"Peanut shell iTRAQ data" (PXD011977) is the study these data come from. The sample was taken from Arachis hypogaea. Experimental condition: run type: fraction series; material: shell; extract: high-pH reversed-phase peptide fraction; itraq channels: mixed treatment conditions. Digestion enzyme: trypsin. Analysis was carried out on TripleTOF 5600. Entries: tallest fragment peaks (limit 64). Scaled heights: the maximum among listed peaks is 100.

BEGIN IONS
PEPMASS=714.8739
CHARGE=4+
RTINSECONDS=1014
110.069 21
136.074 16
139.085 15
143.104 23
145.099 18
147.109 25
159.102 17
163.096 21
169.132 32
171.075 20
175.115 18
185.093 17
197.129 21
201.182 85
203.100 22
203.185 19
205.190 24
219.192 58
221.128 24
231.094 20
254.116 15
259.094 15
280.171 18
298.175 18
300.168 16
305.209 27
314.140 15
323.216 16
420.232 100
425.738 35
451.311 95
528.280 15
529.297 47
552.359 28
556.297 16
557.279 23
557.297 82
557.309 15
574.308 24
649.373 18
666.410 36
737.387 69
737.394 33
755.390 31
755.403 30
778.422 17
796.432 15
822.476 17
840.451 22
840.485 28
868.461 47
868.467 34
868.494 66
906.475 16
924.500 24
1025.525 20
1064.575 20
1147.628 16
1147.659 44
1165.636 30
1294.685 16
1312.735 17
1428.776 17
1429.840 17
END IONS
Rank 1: [+304.2054]-DHPTIPVTFTSTTETEENTK[+304.2054] (99%)
Modifications: an iTRAQ 8-plex tag on the N-terminus and an iTRAQ 8-plex tag on K20
Mass error: +0.5 ppm
Matched intensity: 49%
Bonds covered: 11 of 19
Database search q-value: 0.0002
Source protein: 3-cyanoalanine hydratase (Ahy_B03g066445, A0A445A437)
Taxon: Arachis hypogaea
Neutral mass: 2855.466 Da
Order not shown by the fragments: P3-T4, P6-T8, T10-E14
Fragment assignments: 110.069 (Imm-H), 169.132 (int PV-CO), 197.129 (int PV), 259.094 (int EE), 298.175 (int PVT), 420.232 (b1), 425.738 (b5-H2O(2+)), 451.311 (y1), 529.297 (a2), 552.359 (y2), 557.297 (b2), 649.373 (y3-NH3), 666.410 (y3), 737.387 (b4-H2O), 755.403 (b4), 778.422 (y4-NH3), 840.485 (a5), 868.494 (b5), 906.475 (y5-H2O), 924.500 (y5), 1025.525 (y6), 1147.628 (b8-H2O), 1165.636 (b8), 1294.685 (b9-H2O), 1312.735 (b9)